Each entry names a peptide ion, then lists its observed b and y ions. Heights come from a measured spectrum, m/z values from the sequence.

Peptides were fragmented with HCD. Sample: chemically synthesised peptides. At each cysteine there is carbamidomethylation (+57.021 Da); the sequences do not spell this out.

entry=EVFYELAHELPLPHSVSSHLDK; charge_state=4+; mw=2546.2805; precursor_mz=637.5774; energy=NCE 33
(725.029, 999) "b19^3";(724.708, 814) "y19^3";(553.783, 787) "y10^2";(670.353, 568) "y18^3"
(773.730, 547) "y20^3";(872.447, 429) "y8";(229.118, 321) "b2";(262.140, 287) "y2"
(658.852, 285) "y12^2";(627.339, 271) "y17^3";(565.965, 268) "y15^3";(147.113, 244) "y1"
(1106.559, 231) "y10";(848.444, 228) "y15^2";(589.644, 163) "y16^3";(785.415, 151) "y7"
(686.347, 150) "y6";(1009.506, 140) "y9";(883.963, 136) "y16^2";(375.224, 133) "y3"
(715.394, 129) "y13^2";(779.915, 124) "y14^2";(505.257, 114) "y9^2";(1316.696, 96) "y12"
(599.315, 85) "y5";(940.505, 64) "y17^2";(300.161, 63) "y5^2";(1005.026, 56) "y18^2"
(610.325, 50) "y11^2";(721.372, 38) "b12^2";(512.283, 38) "y4"

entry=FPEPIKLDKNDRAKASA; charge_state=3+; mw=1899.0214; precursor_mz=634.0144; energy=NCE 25
(763.936, 999) "y14^2";(480.765, 583) "y9^2";(245.128, 437) "b2";(374.171, 384) "b3"
(876.984, 233) "y16^2";(177.087, 125) "y2";(940.514, 124) "b8";(658.868, 108) "y12^2"
(594.820, 80) "y11^2";(302.182, 70) "y6^2";(826.960, 65) "b14^2";(832.427, 58) "y8"
(603.357, 41) "y6"

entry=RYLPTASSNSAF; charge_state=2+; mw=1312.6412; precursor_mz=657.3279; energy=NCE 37
(166.086, 999) "y1";(702.393, 967) "b6";(433.256, 938) "b3";(631.356, 585) "b5"
(789.425, 566) "b7";(876.457, 544) "b8";(990.500, 451) "b9";(237.123, 308) "y2"
(320.172, 245) "b2";(1077.532, 188) "b10";(1148.569, 147) "b11";(539.270, 68) "b10^2"
(395.216, 53) "b7^2"

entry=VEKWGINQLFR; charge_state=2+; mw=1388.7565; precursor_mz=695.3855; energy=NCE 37
(847.478, 999) "y7";(1033.558, 924) "y8";(677.373, 221) "y5";(1161.653, 148) "y9"
(175.119, 147) "y1";(543.293, 115) "b4";(790.457, 113) "y6";(581.330, 91) "y9^2"
(229.118, 91) "b2";(322.187, 70) "y2";(435.271, 60) "y3";(563.330, 54) "y4"
(357.203, 27) "b6^2";(357.213, 27) "b3";(600.314, 27) "b5";(1290.695, 18) "y10"
(713.398, 11) "b6";(645.851, 11) "y10^2";(414.224, 10) "b7^2";(517.283, 6) "y8^2"
(1068.584, 3) "b9"

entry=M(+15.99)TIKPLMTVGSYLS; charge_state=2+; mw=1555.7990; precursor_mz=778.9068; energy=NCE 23
(588.312, 999) "b11^2";(726.385, 919) "b13^2";(544.796, 572) "b10^2";(669.843, 564) "b12^2"
(1031.563, 403) "b9";(1175.616, 340) "b11";(219.134, 338) "y2";(1338.680, 289) "b12"
(516.285, 253) "b9^2";(831.447, 209) "b7";(932.494, 205) "b8";(526.251, 180) "y5"
(382.197, 150) "y3";(362.174, 148) "b3";(625.319, 143) "y6";(1088.584, 118) "b10"
(249.090, 103) "b2";(466.751, 87) "b8^2";(700.406, 78) "b6";(1195.639, 62) "y11"
(490.269, 58) "b4";(1067.544, 54) "y10";(469.229, 41) "y4";(857.407, 39) "y8"
(106.050, 30) "y1";(1308.723, 29) "y12"

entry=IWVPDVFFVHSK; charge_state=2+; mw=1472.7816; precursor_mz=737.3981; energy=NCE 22
(1075.557, 999) "y9";(300.171, 634) "b2";(399.239, 341) "b3";(587.816, 262) "y10^2"
(1174.625, 193) "y10";(538.282, 138) "y9^2";(680.856, 32) "y11^2";(764.409, 27) "y6"
(371.204, 20) "y3";(863.477, 19) "y7";(978.504, 10) "y8";(710.387, 9) "b6"
(147.113, 8) "y1";(234.145, 7) "y2";(1103.592, 7) "b9";(617.341, 6) "y5"